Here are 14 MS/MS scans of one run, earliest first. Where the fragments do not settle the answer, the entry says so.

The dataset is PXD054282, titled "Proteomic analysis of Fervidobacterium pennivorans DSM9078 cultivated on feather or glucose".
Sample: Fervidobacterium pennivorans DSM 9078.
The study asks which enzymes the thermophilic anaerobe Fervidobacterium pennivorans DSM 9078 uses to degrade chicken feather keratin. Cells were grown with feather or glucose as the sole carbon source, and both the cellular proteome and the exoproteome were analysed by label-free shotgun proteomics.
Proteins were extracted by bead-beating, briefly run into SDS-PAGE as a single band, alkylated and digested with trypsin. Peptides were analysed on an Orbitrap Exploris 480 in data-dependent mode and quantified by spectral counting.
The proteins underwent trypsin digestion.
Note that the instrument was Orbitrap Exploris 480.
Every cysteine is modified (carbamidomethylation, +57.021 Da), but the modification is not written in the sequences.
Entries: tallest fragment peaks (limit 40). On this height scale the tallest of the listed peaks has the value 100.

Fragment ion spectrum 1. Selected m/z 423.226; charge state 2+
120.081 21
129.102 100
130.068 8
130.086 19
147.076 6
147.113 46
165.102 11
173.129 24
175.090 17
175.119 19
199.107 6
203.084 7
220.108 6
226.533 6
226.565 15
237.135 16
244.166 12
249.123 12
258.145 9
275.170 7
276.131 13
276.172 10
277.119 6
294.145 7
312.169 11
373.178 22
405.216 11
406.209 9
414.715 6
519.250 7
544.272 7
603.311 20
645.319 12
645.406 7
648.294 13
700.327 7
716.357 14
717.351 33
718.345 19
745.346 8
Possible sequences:
  KNGELER (probable)
Intensity explained: 14%
What each peak is: y1+ = 175.119 | precursor-NH3++ = 414.715 | y5+ = 603.311 | y6-NH3+ = 700.327 | y6+ = 717.351

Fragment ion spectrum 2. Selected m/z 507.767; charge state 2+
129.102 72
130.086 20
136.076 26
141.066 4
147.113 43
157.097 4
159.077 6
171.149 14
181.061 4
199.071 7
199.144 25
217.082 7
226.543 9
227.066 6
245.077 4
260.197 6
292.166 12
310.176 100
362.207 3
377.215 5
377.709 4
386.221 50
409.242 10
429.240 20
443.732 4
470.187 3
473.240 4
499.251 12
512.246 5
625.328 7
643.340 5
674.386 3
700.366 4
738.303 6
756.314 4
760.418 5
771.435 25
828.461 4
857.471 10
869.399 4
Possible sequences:
  KGINEYYK (probable)
Intensity explained: 52%
What each peak is: y1-H2O+ = 129.102 | y1-NH3+ = 130.086 | immonium Y = 136.076 | y1+ = 147.113 | y2-H2O+ = 292.166 | y2+ = 310.176 | y3+ = 473.240 | precursor-NH3++ = 499.251 | y7-NH3+ = 869.399

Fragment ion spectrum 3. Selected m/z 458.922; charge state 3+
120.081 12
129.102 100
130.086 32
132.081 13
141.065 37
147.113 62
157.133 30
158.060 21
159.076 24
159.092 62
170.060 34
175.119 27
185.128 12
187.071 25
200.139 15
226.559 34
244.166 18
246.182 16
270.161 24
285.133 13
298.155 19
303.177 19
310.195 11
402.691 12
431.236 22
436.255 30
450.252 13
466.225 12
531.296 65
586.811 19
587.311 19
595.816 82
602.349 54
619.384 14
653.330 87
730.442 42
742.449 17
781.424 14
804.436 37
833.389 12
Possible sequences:
  LAPEHAHPYVLK (probable)
Intensity explained: 36%
What each peak is: y1-H2O+ = 129.102 | y1-NH3+ = 130.086 | y1+ = 147.113 | a2+ = 157.133 | b2+ = 185.128 | y5++ = 310.195 | y10-H2O++ = 586.811 | y10-NH3++ = 587.311 | y10++ = 595.816 | y5-NH3+ = 602.349 | y5+ = 619.384

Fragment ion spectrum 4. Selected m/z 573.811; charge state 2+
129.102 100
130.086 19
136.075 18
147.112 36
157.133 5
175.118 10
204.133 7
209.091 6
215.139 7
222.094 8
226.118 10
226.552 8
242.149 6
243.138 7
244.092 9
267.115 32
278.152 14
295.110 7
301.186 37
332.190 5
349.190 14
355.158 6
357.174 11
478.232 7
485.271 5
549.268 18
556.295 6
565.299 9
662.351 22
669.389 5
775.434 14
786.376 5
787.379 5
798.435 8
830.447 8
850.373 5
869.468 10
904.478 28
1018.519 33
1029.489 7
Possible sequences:
  KNEIIAEAMK (secure)
Intensity explained: 65%
What each peak is: y1-H2O+ = 129.102 | y1-NH3+ = 130.086 | y1+ = 147.112 | b2-NH3+ = 226.118 | int(NE) = 244.092 | y2+ = 278.152 | y3+ = 349.190 | b3-NH3+ = 355.158 | int(NEI) = 357.174 | y4+ = 478.232 | b4+ = 485.271 | y5+ = 549.268 | precursor-NH3++ = 565.299 | y6+ = 662.351 | b6+ = 669.389 | y7+ = 775.434 | b7+ = 798.435 | b8+ = 869.468 | y8+ = 904.478 | y9+ = 1018.519

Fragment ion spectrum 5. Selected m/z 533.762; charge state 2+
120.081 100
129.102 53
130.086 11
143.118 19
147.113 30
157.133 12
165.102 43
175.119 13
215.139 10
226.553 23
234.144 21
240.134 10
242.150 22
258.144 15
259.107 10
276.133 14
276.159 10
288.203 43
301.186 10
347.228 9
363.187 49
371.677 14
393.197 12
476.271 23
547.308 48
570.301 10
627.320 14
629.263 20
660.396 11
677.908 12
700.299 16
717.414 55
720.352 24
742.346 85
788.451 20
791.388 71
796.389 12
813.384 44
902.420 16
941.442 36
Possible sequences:
  FQASTEDLR (secure)
Intensity explained: 27%
What each peak is: immonium F = 120.081 | y1+ = 175.119 | b2-NH3+ = 259.107 | b2+ = 276.133 | y2+ = 288.203 | y6+ = 720.352 | y7+ = 791.388 | y8-NH3+ = 902.420
Probably mixed in: INRAGDDAAGLAISEK/3 at m/z 534.28, with y1+ = 147.113 | y3+ = 363.187 | y4+ = 476.271 | y5+ = 547.308 | b6+ = 627.320 | y6+ = 660.396 | y7+ = 717.414 | b7+ = 742.346 | y8+ = 788.451 | b8+ = 813.384 | b10+ = 941.442

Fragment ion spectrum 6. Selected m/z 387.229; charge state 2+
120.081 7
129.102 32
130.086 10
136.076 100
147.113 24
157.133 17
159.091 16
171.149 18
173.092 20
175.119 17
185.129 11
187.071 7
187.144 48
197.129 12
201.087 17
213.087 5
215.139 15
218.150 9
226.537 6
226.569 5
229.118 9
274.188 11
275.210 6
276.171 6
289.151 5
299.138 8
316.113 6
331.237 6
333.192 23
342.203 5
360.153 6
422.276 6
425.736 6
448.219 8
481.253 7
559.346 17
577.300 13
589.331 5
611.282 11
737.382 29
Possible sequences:
  ITIGDVR (uncertain)
  LAISDVR (outside chance)
The evidence is split between these peptides.
What each peak is (first sequence): y1+ = 175.119 | a2+ = 187.144 | b2-H2O+ = 197.129 | b2+ = 215.139 | y2+ = 274.188

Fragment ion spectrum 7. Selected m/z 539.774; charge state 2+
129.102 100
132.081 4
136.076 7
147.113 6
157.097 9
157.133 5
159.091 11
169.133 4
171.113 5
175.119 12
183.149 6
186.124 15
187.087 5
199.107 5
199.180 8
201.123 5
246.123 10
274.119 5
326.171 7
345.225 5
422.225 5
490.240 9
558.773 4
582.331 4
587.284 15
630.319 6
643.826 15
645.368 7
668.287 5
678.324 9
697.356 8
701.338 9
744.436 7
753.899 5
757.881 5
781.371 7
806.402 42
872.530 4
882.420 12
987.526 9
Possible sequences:
  VPTIDDYQK (probable)
Intensity explained: 36%
What each peak is: y1-H2O+ = 129.102 | immonium Y = 136.076 | y1+ = 147.113 | a2+ = 169.133 | y8++ = 490.240 | y5+ = 668.287 | y6+ = 781.371 | y7+ = 882.420
Probably mixed in: ILDDAGYKVGKDGIR/3 at m/z 540.63, with y1+ = 175.119 | y3+ = 345.225 | y6+ = 645.368 | y7+ = 744.436 | y8+ = 872.530

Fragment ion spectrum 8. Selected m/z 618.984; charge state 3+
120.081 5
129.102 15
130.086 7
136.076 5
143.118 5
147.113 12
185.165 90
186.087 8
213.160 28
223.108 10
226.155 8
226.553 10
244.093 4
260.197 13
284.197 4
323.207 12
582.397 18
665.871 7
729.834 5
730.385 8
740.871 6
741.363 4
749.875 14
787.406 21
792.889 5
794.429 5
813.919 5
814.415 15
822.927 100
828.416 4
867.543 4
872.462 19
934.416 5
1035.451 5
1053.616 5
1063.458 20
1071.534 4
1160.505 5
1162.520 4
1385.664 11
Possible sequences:
  GLILHEMLCGNRENAK (probable)
Intensity explained: 10%
What each peak is: y1-H2O+ = 129.102 | y1-NH3+ = 130.086 | a2+ = 143.118 | y1+ = 147.113 | b3+ = 284.197 | y12++ = 729.834 | b7+ = 794.429

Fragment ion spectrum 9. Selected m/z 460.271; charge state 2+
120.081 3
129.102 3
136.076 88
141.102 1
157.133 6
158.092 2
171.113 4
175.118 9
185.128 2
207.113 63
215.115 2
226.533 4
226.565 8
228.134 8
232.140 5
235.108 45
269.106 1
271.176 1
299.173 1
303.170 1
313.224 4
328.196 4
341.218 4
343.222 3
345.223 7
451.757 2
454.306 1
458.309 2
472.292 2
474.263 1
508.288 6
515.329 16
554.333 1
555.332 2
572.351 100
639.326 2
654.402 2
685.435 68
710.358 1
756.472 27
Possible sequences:
  YAIGGLLGR (secure)
Intensity explained: 91%
What each peak is: immonium Y = 136.076 | int(AI-CO) = 157.133 | y1-NH3+ = 158.092 | int(IG) = 171.113 | y1+ = 175.118 | int(AI) = 185.128 | a2+ = 207.113 | y2-NH3+ = 215.115 | int(IGG) = 228.134 | y2+ = 232.140 | b2+ = 235.108 | int(AIGG) = 299.173 | y3-NH3+ = 328.196 | int(IGGL) = 341.218 | y7++ = 343.222 | y3+ = 345.223 | precursor-NH3++ = 451.757 | y4+ = 458.309 | y5+ = 515.329 | y6+ = 572.351 | y7+ = 685.435 | y8+ = 756.472

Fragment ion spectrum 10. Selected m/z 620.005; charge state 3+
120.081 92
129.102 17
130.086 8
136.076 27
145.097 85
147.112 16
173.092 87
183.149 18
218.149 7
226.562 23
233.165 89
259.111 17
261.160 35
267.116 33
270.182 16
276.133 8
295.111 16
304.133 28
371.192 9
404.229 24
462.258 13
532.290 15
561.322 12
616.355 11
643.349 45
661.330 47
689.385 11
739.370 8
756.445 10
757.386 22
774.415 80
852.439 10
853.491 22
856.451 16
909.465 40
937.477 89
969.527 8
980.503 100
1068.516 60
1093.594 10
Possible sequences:
  KM[Oxidation]QIVFQNPIGSLNPR (probable)
Intensity explained: 17%
What each peak is: immonium F = 120.081 | b2-NH3+ = 259.111 | b2+ = 276.133 | b5+ = 616.355 | y6+ = 643.349 | y7+ = 756.445 | y8+ = 853.491 | y15-H2O++ = 856.451
Probably mixed in: FLAGYQVDLSK/2 at m/z 620.83, with y1+ = 147.112 | b2+ = 261.160 | y4+ = 462.258 | y5+ = 561.322 | y6+ = 689.385 | y8+ = 909.465 | y9+ = 980.503 | y10+ = 1093.594

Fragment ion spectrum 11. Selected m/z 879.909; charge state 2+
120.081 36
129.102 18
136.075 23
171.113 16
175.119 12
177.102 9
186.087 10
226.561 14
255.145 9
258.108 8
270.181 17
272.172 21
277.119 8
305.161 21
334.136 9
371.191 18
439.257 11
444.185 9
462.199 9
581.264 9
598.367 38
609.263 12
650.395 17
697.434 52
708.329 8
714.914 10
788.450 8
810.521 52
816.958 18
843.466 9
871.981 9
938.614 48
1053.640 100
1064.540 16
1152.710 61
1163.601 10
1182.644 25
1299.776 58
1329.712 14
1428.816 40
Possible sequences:
  EDTSTTLEGFEALMSK (uncertain)
What each peak is: immonium F = 120.081 | y1-H2O+ = 129.102

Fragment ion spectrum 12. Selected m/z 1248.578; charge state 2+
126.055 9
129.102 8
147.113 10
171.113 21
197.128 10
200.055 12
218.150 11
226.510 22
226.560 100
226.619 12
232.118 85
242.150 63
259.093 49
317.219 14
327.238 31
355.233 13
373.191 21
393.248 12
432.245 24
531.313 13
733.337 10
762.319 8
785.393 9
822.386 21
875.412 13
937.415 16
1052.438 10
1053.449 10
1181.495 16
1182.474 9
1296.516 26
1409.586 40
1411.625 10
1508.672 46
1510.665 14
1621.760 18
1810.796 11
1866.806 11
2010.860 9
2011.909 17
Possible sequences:
  LGAIMGSGGMIVLDEDDCMVDVAK (secure)
Intensity explained: 54%
What each peak is: y1-H2O+ = 129.102 | y1+ = 147.113 | b2+ = 171.113 | y2+ = 218.150 | b3+ = 242.150 | y3+ = 317.219 | a4+ = 327.238 | b4+ = 355.233 | int(GAIM) = 373.191 | y4+ = 432.245 | y5+ = 531.313 | y7+ = 822.386 | b10+ = 875.412 | y8+ = 937.415 | y9+ = 1052.438 | y9+ isotope = 1053.449 | y10+ = 1181.495 | y11+ = 1296.516 | y12+ = 1409.586 | y13+ = 1508.672 | y14+ = 1621.760 | y17+ = 1866.806 | y19+ = 2010.860

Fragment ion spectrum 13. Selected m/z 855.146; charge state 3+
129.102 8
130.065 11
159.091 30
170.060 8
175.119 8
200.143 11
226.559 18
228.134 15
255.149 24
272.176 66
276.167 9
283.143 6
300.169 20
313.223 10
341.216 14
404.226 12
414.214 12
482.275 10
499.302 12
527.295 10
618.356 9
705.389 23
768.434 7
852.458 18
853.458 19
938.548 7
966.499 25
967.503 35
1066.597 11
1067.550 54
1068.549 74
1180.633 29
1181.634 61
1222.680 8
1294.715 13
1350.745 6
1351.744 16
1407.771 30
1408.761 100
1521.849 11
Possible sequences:
  KSEISIVLSGAAGQGVQAVEHILTR (probable)
Intensity explained: 10%
What each peak is: y1+ = 175.119 | y2+ = 276.167 | y6+ = 768.434 | y8+ = 938.548 | y9+ = 1066.597 | y11+ = 1222.680 | y12+ = 1350.745 | y13+ = 1407.771
Probably mixed in: WLGGLLTNFSTIQTR/2 at m/z 853.96, with b2+ = 300.169 | y3+ = 404.226 | b4+ = 414.214 | b5+ = 527.295 | y5+ = 618.356 | y6+ = 705.389 | y7+ = 852.458 | y8+ = 966.499 | y9+ = 1067.550 | y10+ = 1180.633

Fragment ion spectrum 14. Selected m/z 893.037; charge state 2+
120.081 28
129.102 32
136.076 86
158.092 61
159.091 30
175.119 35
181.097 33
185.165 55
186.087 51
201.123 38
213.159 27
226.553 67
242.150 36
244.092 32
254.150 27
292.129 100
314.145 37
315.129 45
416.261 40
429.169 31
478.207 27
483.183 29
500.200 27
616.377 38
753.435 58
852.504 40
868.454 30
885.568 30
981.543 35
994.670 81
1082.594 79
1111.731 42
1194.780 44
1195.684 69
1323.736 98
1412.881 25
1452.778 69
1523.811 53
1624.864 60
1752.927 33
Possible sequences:
  YQWLSLPLALVGVVVK (probable)
Intensity explained: 27%
What each peak is: y1-H2O+ = 129.102 | immonium Y = 136.076 | immonium W = 159.091 | b2+ = 292.129 | b3+ = 478.207 | y10+ = 994.670 | y12+ = 1194.780 | b12-H2O+ = 1323.736
Probably mixed in: NAQDAISLIQTAEGALTEVHSILQR/3 at m/z 893.47, with y1+ = 175.119 | b2+ = 186.087 | b3+ = 314.145 | y3+ = 416.261 | y5+ = 616.377 | y6+ = 753.435 | y7+ = 852.504 | y8+ = 981.543 | y9+ = 1082.594 | y10+ = 1195.684 | y13+ = 1452.778 | y14+ = 1523.811 | y15+ = 1624.864 | y16+ = 1752.927